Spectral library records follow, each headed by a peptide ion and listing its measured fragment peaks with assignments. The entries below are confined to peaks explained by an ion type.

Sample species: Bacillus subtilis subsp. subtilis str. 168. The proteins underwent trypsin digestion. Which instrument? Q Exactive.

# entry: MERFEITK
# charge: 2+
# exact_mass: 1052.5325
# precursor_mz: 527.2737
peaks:
101.107|4 (Imm-K); 102.056|3 (Imm-E); 104.053|11 (Imm-M);
120.081|9 (Imm-F); 129.102|81 (y1-H2O); 130.086|61 (y1-NH3);
147.113|75 (y1); 215.139|4 (internal IT); 230.150|17 (y2-H2O);
231.133|3 (y2-NH3); 233.096|4 (a2); 248.161|47 (y2);
261.090|3 (b2); 347.157|2 (b5++); 361.244|5 (y3);
400.165|3 (b3-NH3); 417.193|7 (b3); 564.259|2 (b4);
665.308|15 (a5); 693.303|100 (b5); 778.394|13 (a6);
793.455|2 (y6); 806.389|48 (b6); 879.438|14 (a7);
889.423|17 (b7-H2O); 907.435|19 (b7); 1053.540|37 (p)
Certainty: 99%

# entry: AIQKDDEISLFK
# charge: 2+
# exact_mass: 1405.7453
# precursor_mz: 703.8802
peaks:
101.071|36 (Imm-Q); 120.081|38 (Imm-F); 129.102|100 (y1-H2O);
130.087|28 (y1-NH3); 147.113|39 (y1); 157.134|71 (a2);
185.128|19 (b2); 294.180|28 (y2); 313.188|8 (b3);
407.263|7 (y3); 494.298|5 (y4); 966.468|16 (y8);
1094.573|22 (y9)
Certainty: 99%